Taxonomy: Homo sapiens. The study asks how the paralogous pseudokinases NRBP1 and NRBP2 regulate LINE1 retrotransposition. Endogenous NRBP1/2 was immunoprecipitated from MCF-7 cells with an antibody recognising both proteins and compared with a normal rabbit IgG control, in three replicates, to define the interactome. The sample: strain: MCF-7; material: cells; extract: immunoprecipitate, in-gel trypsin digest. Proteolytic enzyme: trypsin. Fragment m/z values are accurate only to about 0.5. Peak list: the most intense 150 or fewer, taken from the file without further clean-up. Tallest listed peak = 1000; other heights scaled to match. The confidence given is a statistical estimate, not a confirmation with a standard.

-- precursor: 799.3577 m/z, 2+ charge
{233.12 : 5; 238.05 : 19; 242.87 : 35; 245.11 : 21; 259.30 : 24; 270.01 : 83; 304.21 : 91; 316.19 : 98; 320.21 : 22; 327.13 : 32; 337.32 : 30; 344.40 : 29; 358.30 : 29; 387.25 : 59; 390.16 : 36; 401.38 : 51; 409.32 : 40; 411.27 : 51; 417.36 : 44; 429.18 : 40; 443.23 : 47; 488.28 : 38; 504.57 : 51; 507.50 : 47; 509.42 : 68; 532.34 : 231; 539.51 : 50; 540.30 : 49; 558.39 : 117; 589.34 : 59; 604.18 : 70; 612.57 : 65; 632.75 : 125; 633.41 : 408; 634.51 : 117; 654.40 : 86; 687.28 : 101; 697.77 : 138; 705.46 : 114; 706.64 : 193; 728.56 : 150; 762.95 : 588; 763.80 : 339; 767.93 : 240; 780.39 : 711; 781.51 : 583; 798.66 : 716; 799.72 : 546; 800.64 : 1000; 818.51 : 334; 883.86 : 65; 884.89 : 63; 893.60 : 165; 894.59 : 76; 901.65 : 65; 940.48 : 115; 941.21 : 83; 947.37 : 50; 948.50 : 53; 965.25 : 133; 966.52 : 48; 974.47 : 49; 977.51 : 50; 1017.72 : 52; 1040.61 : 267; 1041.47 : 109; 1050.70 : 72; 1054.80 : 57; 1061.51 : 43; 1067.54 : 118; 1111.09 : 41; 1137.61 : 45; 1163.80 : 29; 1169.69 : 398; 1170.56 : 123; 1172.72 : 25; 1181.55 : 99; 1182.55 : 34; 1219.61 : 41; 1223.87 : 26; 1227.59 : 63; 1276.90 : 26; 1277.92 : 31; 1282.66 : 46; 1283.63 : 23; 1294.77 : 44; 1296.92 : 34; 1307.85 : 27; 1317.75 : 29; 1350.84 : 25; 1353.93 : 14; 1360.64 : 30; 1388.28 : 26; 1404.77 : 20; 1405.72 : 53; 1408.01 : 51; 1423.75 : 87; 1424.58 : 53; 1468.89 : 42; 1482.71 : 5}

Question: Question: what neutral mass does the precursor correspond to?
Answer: The m/z less the proton mass (1.00728), all multiplied by 2, is 1596.701 Da.

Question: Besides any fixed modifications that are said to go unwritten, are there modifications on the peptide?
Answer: Yes, namely oxidation on M6 and oxidation on M8.

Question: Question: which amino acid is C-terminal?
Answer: That is arginine (R).

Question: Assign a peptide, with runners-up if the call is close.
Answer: ADEIEM[+15.9949]IM[+15.9949]TDLER (0.99)

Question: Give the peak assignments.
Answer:
mz,ion
304.21,y2
316.19,b3
401.38,a4
411.27,b4-H2O
417.36,y3
429.18,b4
532.34,y4
558.39,b5
633.41,y5
634.51,y5 iso1
705.46,b6
706.64,y11 2+
780.39,y6
818.51,b7
893.60,y7
894.59,y7 iso1
1040.61,y8
1041.47,y8 iso1
1169.69,y9
1170.56,y9 iso1
1181.55,b10
1182.55,b10 iso1
1282.66,y10
1283.63,y10 iso1
1294.77,b11
1405.72,b12-H2O
1423.75,b12
1424.58,b12 iso1

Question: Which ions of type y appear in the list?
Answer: y2, y3, y4, y5, y6, y7, y8, y9, y10 and y11.

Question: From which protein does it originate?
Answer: Homeobox protein cut-like 1 (CUX1, P39880), residues 226 to 238.

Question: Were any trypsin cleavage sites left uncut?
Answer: Missed sites: 0.